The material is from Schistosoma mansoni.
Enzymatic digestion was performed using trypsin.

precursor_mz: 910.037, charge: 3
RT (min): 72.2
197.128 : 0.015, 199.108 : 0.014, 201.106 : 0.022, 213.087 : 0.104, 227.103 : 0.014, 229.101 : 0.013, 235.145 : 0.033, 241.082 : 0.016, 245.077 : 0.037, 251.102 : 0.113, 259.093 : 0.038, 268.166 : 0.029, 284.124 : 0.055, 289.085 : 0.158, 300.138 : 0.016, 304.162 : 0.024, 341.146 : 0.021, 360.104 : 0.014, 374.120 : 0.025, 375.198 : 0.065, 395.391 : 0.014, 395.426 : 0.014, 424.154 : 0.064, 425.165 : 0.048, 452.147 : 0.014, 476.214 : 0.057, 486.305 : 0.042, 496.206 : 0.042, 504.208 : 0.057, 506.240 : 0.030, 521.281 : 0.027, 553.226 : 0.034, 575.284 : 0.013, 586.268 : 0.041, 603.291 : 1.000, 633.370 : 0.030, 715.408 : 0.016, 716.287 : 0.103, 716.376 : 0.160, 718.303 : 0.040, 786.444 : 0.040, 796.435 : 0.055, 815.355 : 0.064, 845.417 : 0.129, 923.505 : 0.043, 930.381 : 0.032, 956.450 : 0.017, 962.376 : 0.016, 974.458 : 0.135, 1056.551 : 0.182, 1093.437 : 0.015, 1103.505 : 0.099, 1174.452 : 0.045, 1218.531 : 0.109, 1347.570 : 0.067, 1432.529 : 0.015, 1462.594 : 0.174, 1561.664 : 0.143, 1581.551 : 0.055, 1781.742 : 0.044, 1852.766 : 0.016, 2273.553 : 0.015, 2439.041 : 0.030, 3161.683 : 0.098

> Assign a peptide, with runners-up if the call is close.
(+42.01)-MDYPDPDAGYVDEDEEEIPMAER
Estimated confidence: very high
Other candidates: n/a

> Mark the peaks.
304.162 → y2
375.198 → y3
506.240 → y4
603.291 → y5
716.376 → y6
845.417 → y7
974.458 → y8
1103.505 → y9
1218.531 → y10
1347.570 → y11
1462.594 → y12
1561.664 → y13
1781.742 → y15
289.085 → b2
452.147 → b3
586.268 → y5-NH3
956.450 → y8-H2O
424.154 → a3
201.106 → internal PM-CO
213.087 → internal PD
229.101 → internal PM
241.082 → internal EE-H2O
245.077 → internal DE
259.093 → internal EE
284.124 → internal PDA
300.138 → internal PMA
341.146 → internal PDAG
360.104 → internal DED
374.120 → internal EDE
425.165 → internal PDPD
496.206 → internal PDPDA
504.208 → internal PDAGY
553.226 → internal PDPDAG